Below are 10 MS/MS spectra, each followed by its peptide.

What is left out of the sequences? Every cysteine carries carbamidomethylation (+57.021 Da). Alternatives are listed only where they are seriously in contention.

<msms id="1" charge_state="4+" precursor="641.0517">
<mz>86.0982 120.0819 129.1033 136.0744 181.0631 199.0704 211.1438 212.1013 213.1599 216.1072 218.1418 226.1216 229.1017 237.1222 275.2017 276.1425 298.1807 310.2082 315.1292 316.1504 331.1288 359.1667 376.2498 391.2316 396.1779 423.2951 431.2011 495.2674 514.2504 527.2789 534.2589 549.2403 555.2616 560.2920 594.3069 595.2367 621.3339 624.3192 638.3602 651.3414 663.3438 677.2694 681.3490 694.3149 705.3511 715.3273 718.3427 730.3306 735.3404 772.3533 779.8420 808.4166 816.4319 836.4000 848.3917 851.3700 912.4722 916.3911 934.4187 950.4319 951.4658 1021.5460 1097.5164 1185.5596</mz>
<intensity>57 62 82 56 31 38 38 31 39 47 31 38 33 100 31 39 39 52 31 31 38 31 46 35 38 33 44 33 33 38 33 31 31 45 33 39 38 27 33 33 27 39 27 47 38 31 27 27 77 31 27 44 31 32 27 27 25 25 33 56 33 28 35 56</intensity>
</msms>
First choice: TYNTDVPLVLM[Oxidation]NSFNTDEDTKK
Reliability: fairly high, 90%
Molecular formula: C110H173N27O41S | Cleavages seen: 9 of 21 | Neutral mass: 2560.178 Da | Order taken from the database: T1-D5, P7-V9, L10-S13, D17-D19
What each peak is:
237.1222	a2
129.1033	y1-18
735.3404	y6
120.0819	imm. F
86.0982	imm. L/I
136.0744	imm. Y
950.4319	y8
310.2082	internal VPL
694.3149	b6
376.2498	y3
595.2367	b5
677.2694	b6-17
1097.5164	y9
423.2951	internal PLVL
836.4000	y7
359.1667	y6-18^2
275.2017	y2
316.1504	internal TDV
779.8420	y13^2

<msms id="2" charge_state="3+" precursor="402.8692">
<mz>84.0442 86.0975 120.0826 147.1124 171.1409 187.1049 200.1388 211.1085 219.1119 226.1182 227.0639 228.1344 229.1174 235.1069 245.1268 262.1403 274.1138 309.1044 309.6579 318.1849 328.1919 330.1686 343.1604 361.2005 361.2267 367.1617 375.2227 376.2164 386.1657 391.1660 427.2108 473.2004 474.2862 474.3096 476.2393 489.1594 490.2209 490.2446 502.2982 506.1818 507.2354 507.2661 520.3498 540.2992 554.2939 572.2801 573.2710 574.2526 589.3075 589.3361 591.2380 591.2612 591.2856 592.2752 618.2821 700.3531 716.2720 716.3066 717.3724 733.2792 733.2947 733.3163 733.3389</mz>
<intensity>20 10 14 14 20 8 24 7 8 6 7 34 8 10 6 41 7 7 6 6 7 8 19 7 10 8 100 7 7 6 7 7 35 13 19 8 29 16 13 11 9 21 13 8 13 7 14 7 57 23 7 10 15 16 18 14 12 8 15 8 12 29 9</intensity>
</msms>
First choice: NLDFQDVLDK
Reliability: high, 99%
Molecular formula: C53H83N13O19 | Cleavages seen: 8 of 9 | Neutral mass: 1205.586 Da | Order taken from the database: N1-L2
What each peak is:
375.2227	y3
589.3075	y5
262.1403	y2
474.2862	y4
228.1344	b2
490.2209	b4
733.3163	b6
200.1388	a2
84.0442	imm. Q-17
343.1604	b3
618.2821	b5
490.2446	y8^2
717.3724	y6
700.3531	y6-17
147.1124	y1
120.0826	imm. F
86.0975	imm. L/I
229.1174	internal LD
211.1085	b2-17
473.2004	b4-17

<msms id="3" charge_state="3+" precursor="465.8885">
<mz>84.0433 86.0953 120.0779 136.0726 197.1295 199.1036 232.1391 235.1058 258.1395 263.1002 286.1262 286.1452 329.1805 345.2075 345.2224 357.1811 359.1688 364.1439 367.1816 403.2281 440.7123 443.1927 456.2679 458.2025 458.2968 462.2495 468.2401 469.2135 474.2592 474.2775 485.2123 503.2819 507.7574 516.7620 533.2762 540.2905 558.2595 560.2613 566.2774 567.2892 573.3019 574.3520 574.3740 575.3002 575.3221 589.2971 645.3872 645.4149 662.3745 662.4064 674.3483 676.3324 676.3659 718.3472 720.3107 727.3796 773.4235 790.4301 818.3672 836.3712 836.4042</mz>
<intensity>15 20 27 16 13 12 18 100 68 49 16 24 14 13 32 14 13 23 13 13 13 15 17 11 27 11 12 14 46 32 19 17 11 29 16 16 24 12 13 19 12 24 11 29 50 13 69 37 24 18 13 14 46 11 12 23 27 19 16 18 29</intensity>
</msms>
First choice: DFTPVCTTELGR
Reliability: high, 99%
Molecular formula: C59H94N16O21S | Cleavages seen: 9 of 11 | Neutral mass: 1394.644 Da | Order taken from the database: D1-F2, G11-R12
What each peak is:
235.1058	a2
575.3221	y5
263.1002	b2
474.2592	y4
676.3659	y6
345.2224	y3
836.4042	y7
516.7620	y9^2
120.0779	imm. F
364.1439	b3
86.0953	imm. L/I
567.2892	y10^2
232.1391	y2
818.3672	y7-18
443.1927	b4-18
84.0433	imm. E-18
197.1295	internal PV
560.2613	b5
468.2401	y8^2
720.3107	b6
507.7574	y9-18^2

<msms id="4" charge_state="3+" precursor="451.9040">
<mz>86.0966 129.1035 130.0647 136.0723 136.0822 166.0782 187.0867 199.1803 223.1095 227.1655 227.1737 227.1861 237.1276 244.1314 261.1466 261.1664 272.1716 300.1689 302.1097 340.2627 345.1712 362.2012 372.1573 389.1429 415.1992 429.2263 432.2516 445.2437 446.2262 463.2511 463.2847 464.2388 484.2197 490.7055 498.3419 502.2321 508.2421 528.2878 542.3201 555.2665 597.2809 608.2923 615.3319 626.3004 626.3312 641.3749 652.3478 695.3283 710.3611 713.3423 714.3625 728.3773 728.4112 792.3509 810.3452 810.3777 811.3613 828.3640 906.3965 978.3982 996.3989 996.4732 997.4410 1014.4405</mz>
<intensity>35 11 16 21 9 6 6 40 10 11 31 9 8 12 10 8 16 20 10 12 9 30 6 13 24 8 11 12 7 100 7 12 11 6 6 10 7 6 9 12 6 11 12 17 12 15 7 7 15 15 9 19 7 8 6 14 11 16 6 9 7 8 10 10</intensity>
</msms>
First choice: LIIWDSYTTNK
Reliability: high, 99%
Molecular formula: C63H96N14O19 | Cleavages seen: 7 of 10 | Neutral mass: 1352.690 Da | Order taken from the database: T9-K11
What each peak is:
463.2511	y4
199.1803	a2
86.0966	imm. L/I
227.1737	b2
362.2012	y3
136.0723	imm. Y
300.1689	internal IW
626.3004	y5
272.1716	internal IW-28
828.3640	y7
641.3749	b5
713.3423	y6
810.3777	y7-18
389.1429	internal WDS
340.2627	b3
555.2665	y9-18^2
244.1314	y2-17
445.2437	y4-18
608.2923	y5-18
811.3613	y7-17
997.4410	y8-17
1014.4405	y8
302.1097	internal WD
345.1712	y3-17
446.2262	prec-17^3
695.3283	y6-18
728.4112	b6

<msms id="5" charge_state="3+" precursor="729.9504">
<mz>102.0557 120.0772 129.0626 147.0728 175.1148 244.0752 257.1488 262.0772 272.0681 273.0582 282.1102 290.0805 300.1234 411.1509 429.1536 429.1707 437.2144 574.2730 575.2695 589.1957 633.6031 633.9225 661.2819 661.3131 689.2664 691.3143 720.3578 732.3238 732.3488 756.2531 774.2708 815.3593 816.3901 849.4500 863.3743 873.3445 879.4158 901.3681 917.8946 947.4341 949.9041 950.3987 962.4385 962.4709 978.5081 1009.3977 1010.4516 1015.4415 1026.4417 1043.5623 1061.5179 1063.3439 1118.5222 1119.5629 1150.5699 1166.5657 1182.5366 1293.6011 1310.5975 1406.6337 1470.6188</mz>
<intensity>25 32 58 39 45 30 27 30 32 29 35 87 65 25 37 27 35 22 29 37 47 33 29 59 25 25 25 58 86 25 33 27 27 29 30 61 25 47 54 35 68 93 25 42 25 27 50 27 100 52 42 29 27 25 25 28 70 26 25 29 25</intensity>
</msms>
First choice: ECPSDECGAGVFM[Oxidation]ASHFDR
Reliability: high, 99%
Molecular formula: C89H130N26O33S3 | Cleavages seen: 12 of 18 | Neutral mass: 2186.829 Da | Order taken from the database: E1-C2, S4-D5, G8-A9, F12-M13, F17-R19
What each peak is:
1026.4417	y8
950.3987	y17^2 13C
290.0805	b2
732.3488	y6
1182.5366	y10
949.9041	y17^2
661.3131	y5
917.8946	y17-64^2
633.6031	y17^3
901.3681	y16^2
1061.5179	y9-64
589.1957	b5
437.2144	y3
272.0681	b2-18
1063.3439	b10
1406.6337	y13-64
1470.6188	y13
102.0557	a1
1310.5975	y12
574.2730	y4

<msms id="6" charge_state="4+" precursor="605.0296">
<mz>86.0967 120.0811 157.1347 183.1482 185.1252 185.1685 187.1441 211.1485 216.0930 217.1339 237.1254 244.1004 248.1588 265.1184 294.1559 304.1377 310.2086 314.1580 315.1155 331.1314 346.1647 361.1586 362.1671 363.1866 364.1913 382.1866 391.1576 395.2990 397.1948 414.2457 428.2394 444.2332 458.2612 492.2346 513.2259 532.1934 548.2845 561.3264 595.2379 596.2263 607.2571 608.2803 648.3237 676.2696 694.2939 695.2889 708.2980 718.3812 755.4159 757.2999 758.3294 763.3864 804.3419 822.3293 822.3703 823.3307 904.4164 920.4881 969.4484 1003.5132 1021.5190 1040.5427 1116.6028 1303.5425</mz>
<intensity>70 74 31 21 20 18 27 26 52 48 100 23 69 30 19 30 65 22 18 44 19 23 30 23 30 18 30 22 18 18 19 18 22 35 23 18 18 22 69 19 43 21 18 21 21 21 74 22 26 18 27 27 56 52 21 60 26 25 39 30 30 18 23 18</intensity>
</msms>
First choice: TYNTDVPLVLMNSFNTDEDTK
Reliability: high, 99%
Molecular formula: C104H161N25O39S | Cleavages seen: 11 of 20 | Neutral mass: 2416.089 Da | Order taken from the database: T1-Y2, N3-T4, P7-V9, M11-N15, T20-K21
What each peak is:
237.1254	a2
120.0811	imm. F
708.2980	y6
86.0967	imm. L/I
248.1588	y2
595.2379	b5
804.3419	y7-18
607.2571	y5
969.4484	y17^2
492.2346	y4
304.1377	y5^2
265.1184	b2
1003.5132	b9
1116.6028	b10
363.1866	y3
694.2939	b6
346.1647	y3-17

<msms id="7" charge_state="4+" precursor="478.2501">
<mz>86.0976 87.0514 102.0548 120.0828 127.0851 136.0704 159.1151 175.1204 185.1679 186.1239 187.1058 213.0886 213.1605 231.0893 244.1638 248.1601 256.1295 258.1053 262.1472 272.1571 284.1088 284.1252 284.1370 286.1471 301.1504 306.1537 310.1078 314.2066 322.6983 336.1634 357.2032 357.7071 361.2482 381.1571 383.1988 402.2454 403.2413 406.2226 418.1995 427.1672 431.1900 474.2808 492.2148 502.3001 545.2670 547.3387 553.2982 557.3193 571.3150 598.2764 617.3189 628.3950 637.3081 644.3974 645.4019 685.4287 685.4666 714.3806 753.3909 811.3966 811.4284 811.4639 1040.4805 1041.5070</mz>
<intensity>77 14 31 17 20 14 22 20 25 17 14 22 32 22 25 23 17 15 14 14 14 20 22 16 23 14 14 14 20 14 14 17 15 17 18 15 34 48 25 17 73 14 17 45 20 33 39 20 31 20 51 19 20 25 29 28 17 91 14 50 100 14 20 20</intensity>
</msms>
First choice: VLAGETLSVNDPPDVLDR
Reliability: fairly high, 90%
Molecular formula: C82H136N22O30 | Cleavages seen: 8 of 17 | Neutral mass: 1908.971 Da | Order taken from the database: V1-L2, A3-T6, L7-V9, N10-D11, V15-D17
What each peak is:
811.4284	y7
714.3806	y6
86.0976	imm. L/I
617.3189	y5
406.2226	y7^2
502.3001	y4
553.2982	b6-18
213.1605	b2
102.0548	imm. E
571.3150	b6
185.1679	a2
301.1504	internal SVN
1040.4805	y9
175.1204	y1

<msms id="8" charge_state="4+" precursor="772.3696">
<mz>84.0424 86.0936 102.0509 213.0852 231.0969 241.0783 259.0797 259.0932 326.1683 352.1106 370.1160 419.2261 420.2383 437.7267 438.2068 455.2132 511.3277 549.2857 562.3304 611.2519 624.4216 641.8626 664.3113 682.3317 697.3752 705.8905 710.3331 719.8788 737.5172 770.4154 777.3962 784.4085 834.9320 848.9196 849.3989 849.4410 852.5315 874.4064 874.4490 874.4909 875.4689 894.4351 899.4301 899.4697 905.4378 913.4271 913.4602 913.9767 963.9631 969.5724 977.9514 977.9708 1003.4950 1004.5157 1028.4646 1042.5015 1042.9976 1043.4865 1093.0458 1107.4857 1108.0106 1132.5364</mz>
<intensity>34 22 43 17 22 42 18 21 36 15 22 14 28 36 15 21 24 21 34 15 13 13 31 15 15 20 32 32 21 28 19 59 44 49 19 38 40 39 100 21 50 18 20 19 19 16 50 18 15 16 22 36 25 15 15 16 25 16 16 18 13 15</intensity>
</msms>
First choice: RLLQIIDRDGEEEEEEEEPLDESSVK
Reliability: high, 99%
Molecular formula: C128H208N34O54 | Cleavages seen: 16 of 25 | Neutral mass: 3085.449 Da | Order taken from the database: R1-Q4, R8-D9, G10-E12, S23-K26
What each peak is:
874.4490	y8
784.4085	b13^2
913.4602	b15^2
848.9196	b14^2
852.5315	b7
326.1683	internal PLD
437.7267	y8^2
977.9708	b16^2
562.3304	b9^2
719.8788	b12^2
664.3113	y6
420.2383	y4
1042.9976	b17^2 13C
1003.4950	y9
511.3277	b4
86.0936	imm. L/I
231.0969	internal EE-28
737.5172	b6
455.2132	internal EPLD
549.2857	y5
259.0932	internal EE
777.3962	y7
1042.5015	b17^2
1132.5364	y10
624.4216	b5

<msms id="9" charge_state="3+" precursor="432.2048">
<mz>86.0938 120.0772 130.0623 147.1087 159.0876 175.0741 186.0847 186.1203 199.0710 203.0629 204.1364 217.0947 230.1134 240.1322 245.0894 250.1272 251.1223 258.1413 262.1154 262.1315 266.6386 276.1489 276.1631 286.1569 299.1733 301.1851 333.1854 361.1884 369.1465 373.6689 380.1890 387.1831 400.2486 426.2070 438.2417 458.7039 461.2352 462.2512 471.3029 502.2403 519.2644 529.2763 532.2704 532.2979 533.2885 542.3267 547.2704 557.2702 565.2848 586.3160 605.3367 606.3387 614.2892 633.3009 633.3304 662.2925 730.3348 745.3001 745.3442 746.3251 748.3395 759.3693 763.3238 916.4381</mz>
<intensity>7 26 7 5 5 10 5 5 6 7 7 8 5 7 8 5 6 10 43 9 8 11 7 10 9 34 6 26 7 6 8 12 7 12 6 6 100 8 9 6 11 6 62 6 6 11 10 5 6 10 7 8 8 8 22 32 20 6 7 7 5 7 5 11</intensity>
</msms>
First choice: FNVWDTAGQEK
Reliability: high, 99%
Molecular formula: C58H83N15O19 | Cleavages seen: 6 of 10 | Neutral mass: 1293.593 Da | Order taken from the database: F1-N2, G8-K11
What each peak is:
461.2352	y4
532.2704	y5
262.1154	b2
662.2925	b5
361.1884	b3
633.3304	y6
730.3348	y7-18
387.1831	y3-17
426.2070	prec-18^3
258.1413	y2-18
547.2704	b4
286.1569	internal VW
266.6386	y5^2
245.0894	b2-17
746.3251	b6-17
745.3442	b6-18
458.7039	y8-18^2
230.1134	internal TAG
748.3395	y7

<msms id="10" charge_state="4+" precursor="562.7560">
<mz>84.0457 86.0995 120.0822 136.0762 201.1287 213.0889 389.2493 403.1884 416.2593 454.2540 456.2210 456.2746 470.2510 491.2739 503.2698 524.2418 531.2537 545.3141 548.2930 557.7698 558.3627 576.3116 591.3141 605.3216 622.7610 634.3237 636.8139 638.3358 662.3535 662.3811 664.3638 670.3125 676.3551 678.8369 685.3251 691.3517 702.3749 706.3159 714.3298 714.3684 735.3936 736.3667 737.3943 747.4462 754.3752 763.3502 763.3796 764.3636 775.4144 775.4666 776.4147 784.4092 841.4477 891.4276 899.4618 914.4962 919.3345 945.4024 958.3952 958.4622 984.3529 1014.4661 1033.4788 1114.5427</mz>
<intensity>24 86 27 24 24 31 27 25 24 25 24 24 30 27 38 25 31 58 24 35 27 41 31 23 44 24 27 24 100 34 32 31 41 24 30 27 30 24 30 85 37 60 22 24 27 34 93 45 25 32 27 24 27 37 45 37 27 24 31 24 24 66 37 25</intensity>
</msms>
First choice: IFCCHGGLSPDLQSMEQIR
Reliability: fairly high, 90%
Molecular formula: C94H150N28O30S3 | Cleavages seen: 7 of 18 | Neutral mass: 2246.995 Da | Order taken from the database: I1-L8, S9-D11, Q17-R19
What each peak is:
763.3796	y6
545.3141	y4
622.7610	b11^2
676.3551	y5
891.4276	y7
670.3125	b12-18^2
120.0822	imm. F
945.4024	b8
416.2593	y3

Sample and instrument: Species sampled: Homo sapiens. The proteins were cleaved with trypsin. The instrument used was TripleTOF 5600.